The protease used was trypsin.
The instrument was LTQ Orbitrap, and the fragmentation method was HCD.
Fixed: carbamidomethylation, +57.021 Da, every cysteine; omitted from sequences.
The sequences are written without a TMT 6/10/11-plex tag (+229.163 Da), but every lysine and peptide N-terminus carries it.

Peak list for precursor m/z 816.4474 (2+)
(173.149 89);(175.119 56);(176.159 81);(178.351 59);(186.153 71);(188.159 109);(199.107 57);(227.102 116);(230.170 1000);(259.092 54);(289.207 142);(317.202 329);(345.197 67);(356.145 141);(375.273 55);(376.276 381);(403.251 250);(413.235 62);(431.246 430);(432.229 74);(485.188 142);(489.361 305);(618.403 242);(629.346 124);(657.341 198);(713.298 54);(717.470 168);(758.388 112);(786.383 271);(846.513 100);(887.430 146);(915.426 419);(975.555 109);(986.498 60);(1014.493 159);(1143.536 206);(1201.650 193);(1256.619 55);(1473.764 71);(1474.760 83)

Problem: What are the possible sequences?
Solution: SNPEEEVELK
Probability: 99%
Next best: none close

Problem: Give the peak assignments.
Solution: {"199.107": "internal-PE-28", "227.102": "internal-PE", "230.170": "whole tag", "259.092": "internal-EE", "289.207": "a1", "317.202": "b1", "356.145": "internal-PEE", "376.276": "y1", "403.251": "a2", "413.235": "b2-18", "431.246": "b2", "485.188": "internal-PEEE", "489.361": "y2", "618.403": "y3", "629.346": "a4", "657.341": "b4", "713.298": "internal-PEEEVE", "717.470": "y4", "758.388": "a5", "786.383": "b5", "846.513": "y5", "887.430": "a6", "915.426": "b6", "975.555": "y6", "986.498": "a7", "1014.493": "b7", "1143.536": "b8", "1201.650": "y8", "1256.619": "b9"}